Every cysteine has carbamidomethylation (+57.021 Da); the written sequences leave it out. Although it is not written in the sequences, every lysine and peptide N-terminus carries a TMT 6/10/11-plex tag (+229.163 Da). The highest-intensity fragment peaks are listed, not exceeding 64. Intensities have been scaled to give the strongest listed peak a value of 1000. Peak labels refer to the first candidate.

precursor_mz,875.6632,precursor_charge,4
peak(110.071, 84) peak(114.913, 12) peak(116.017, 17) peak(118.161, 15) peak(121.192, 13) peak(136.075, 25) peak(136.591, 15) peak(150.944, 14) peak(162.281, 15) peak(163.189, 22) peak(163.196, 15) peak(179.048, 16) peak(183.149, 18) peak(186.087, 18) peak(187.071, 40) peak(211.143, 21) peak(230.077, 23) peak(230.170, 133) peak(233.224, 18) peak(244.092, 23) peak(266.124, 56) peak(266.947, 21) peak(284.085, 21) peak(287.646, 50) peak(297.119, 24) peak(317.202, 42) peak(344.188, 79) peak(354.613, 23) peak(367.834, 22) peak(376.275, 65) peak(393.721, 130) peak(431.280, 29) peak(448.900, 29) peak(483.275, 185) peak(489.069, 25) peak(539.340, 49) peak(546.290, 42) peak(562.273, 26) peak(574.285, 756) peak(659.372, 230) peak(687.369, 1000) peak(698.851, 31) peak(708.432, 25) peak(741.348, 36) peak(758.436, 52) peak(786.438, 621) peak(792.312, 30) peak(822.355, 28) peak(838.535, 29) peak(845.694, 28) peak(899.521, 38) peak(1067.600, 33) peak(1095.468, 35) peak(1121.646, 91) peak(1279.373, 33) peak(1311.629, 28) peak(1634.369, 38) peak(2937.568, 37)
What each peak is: {"immonium H": 110.071, "immonium Y": 136.075, "y1": 179.048, "int(NA)": 186.087, "int(AD)": 187.071, "int(DN)": 230.077, "whole tag": 230.170, "int(HQ)": 266.124, "b1": 317.202, "a3": 546.290, "b3": 574.285, "a4": 659.372, "b4": 687.369, "b5": 786.438, "y6": 792.312, "b6": 899.521, "y9": 1095.468}
Putative IDs:
* SPCIVLADADLDNAVEFAHHGVFYHQGQC: probable
Modified residues: only the fixed ones; Mass error: -1.5 ppm; Share of listed intensity explained: 68%; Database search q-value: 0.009; Organism: Homo sapiens; Measured neutral mass: 3498.624 Da; Specificity: one end was not made by the enzyme; Order taken from the database: P2-C3, A7-H20, G21-F23, Y24-Q28

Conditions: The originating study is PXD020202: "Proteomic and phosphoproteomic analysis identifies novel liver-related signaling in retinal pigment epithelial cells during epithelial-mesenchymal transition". Origin (species): Homo sapiens. Conditions of this sample: strain: hiPSC-derived retinal pigment epithelium (from IMR-90 fibroblast iPSCs); material: cells. The proteins had been digested by trypsin. MS used: Q Exactive. Peaks come from MaxQuant's processed lists, in which most multiply charged fragments are given as 1+.